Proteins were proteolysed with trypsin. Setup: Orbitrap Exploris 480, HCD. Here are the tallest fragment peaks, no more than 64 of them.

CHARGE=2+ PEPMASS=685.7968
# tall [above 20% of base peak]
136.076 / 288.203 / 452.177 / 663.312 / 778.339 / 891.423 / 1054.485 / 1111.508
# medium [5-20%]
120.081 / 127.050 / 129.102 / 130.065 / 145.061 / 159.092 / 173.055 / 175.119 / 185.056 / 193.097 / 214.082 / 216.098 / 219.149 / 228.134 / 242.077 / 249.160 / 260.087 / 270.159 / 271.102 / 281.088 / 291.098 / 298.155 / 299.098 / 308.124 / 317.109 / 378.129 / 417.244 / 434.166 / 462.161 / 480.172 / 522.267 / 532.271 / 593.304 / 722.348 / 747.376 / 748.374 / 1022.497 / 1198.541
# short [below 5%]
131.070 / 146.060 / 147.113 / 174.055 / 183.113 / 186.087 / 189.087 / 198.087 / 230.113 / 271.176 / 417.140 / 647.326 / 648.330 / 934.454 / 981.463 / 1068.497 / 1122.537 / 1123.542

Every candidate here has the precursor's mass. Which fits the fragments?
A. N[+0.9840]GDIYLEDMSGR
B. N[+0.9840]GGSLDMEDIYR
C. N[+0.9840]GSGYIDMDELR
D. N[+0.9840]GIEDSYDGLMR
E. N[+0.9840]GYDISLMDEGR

C

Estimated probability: 99%
Peak identities:
136.076: imm. Y
145.061: a2
173.055: b2
175.119: y1
242.077: b3-18
260.087: b3
271.176: y2-17
288.203: y2
299.098: b4-18
308.124: internal-SGY
317.109: b4
417.244: y3
452.177: a5
462.161: b5-18
480.172: b5
532.271: y4
663.312: y5
778.339: y6
891.423: y7
1054.485: y8
1111.508: y9
1198.541: y10